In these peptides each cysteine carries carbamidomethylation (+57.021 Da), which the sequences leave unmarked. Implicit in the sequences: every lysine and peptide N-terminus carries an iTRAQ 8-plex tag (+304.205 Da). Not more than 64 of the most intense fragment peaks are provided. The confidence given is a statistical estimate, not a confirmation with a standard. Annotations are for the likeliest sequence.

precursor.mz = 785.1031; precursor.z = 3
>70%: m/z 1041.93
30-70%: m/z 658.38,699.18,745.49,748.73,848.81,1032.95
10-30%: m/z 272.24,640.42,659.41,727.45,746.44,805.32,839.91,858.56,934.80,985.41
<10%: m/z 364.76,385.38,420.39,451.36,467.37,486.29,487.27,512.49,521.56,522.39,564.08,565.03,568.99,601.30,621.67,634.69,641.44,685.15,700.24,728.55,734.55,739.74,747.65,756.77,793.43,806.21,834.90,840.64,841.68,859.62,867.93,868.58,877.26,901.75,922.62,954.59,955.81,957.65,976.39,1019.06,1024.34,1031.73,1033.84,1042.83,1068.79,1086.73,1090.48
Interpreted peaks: y2 (272.24) | y3 (385.38) | b1 (420.39) | y4 (486.29) | b8-18^2 (568.99) | y5 (601.30) | y6-18 (640.42) | y6 (658.38) | y6 M+1 (659.41) | b10^2 (699.18) | y7-18 (727.45) | y7 (745.49) | y7 M+1 (746.44) | b11^2 (748.73) | b12^2 (805.32) | b13^2 (848.81) | y8 (858.56) | y8 M+1 (859.62) | b15^2 (934.80) | b6 (954.59) | y9 (957.65) | b16-18^2 or b16-17^2 (976.39) | b16^2 (985.41) | b17^2 (1041.93) | y10 (1086.73)
ID: DGHNLISLLEVLSGDTLPR
P(correct): 0.99
Could also be: -
Modifications: only the fixed ones
Calculated monoisotopic mass: 2352.2956 Da
Share of listed intensity explained: 70%
Backbone bonds with an ion: 11 of 18
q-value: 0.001
Protein: Dystonin (Dst, A0A8I5ZQD4)

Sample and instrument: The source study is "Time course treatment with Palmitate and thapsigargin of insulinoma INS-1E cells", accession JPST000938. The sample under study is from Rattus rattus. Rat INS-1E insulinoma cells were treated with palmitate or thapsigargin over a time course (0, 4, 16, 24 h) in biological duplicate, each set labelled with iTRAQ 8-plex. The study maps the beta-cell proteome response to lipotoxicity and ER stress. Recorded for this sample: material: INS-1E insulinoma cells; strain: INS-1E. The enzyme used for digestion was trypsin. Spectra from LTQ Orbitrap Velos, fragmentation method CID. The fragment scans are low resolution (about ±0.5 m/z).